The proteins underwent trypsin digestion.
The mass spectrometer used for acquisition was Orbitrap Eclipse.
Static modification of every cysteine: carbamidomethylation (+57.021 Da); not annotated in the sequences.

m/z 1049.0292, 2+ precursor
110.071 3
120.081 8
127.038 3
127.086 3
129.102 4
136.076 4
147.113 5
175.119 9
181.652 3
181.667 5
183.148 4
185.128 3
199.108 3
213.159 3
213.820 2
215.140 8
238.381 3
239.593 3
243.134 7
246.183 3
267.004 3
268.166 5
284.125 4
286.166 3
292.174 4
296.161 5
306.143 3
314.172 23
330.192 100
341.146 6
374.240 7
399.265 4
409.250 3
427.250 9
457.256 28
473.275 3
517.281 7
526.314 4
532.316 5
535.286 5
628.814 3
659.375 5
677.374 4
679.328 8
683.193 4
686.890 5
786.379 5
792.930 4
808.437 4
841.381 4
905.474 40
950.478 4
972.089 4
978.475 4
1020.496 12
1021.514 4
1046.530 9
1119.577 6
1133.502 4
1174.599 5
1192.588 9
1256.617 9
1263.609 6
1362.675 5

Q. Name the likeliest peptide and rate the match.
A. ELAIVADEHVDPEFGTGAVK
Confidence in the match: 99%
Alternative assignments: n/a

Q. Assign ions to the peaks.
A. 147.113 -> y1+, 246.183 -> y2+, 374.240 -> y4+, 532.316 -> y6+, 905.474 -> y9+, 1020.496 -> y10+, 1119.577 -> y11+, 1256.617 -> y12+, 628.814 -> y12++, 786.379 -> y15++, 243.134 -> b2+, 314.172 -> b3+, 427.250 -> b4+, 526.314 -> b5+, 978.475 -> b9+, 1192.588 -> b11+, 129.102 -> y1-H2O+, 296.161 -> b3-H2O+, 409.250 -> b4-H2O+, 215.140 -> a2+, 306.143 -> FGT internal, 110.071 -> Imm-H, 120.081 -> Imm-F

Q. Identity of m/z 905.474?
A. m/z 905.474 is labelled y9+, which refers to the last 9 residues (PEFGTGAVK), charge 1+.

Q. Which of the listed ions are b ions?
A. b2, b3, b4, b5, b9 and b11.

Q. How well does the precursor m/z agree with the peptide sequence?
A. Using the theoretical m/z of 1049.0286, one obtains an error of +0.6 ppm.

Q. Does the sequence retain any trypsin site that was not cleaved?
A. Zero missed sites.